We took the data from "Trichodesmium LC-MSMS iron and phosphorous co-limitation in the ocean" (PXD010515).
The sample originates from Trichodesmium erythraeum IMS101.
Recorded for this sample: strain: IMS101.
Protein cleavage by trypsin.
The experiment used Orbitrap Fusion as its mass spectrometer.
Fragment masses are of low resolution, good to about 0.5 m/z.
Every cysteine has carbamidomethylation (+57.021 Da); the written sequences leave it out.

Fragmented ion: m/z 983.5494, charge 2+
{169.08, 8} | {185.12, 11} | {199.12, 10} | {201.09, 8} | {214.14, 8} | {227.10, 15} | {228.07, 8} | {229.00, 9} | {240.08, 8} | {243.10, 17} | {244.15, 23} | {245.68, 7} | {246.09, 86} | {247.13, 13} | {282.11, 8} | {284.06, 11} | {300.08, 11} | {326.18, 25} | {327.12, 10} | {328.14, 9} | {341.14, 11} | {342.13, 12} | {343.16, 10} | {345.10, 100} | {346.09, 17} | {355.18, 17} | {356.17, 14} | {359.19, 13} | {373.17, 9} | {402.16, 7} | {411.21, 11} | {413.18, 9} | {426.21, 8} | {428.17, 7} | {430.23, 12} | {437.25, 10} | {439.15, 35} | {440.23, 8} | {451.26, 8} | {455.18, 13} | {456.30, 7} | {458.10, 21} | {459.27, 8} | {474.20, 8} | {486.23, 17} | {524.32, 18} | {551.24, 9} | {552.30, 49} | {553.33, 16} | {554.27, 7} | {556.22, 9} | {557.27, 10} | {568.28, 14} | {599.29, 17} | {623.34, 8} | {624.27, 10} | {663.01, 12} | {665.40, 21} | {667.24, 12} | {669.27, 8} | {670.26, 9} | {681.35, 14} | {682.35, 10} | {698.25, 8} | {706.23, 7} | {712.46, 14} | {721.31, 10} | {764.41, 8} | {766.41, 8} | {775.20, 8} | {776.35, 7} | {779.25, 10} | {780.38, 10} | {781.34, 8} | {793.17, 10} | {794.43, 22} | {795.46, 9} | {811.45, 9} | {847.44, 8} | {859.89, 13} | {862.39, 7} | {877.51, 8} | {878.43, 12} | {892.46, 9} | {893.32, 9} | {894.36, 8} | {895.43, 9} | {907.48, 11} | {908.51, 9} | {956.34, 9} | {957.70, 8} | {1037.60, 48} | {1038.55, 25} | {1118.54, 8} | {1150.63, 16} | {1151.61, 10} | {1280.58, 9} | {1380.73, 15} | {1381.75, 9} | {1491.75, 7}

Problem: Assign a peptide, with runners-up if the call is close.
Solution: MNVIQTEIPEVLLIEPK
ID confidence: 99%

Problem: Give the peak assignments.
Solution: 244.15 is y2 +PK; 373.17 is y3 +E; 486.23 is y4 +I; 599.29 is y5 +L; 712.46 is y6 +L; 811.45 is y7 +V; 1037.60 is y9 +PE; 1150.63 is y10 +I; 1380.73 is y12 +TE; 246.09 is b2 +MN; 345.10 is b3 +V; 458.10 is b4 +I; 227.10 is y2-NH3; 355.18 is y3-H2O; 794.43 is y7-NH3; 1491.75 is y13-NH3; 229.00 is b2-NH3; 568.28 is b5-H2O; 669.27 is b6-H2O; 670.26 is b6-NH3; 430.23 is a4; 459.27 is b4 M+1; 795.46 is y7-NH3 M+1; 1038.55 is y9 M+1; 1151.61 is y10 M+1; 1381.75 is y12 M+1

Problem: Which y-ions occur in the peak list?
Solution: y2, y3, y4, y5, y6, y7, y9, y10 and y12.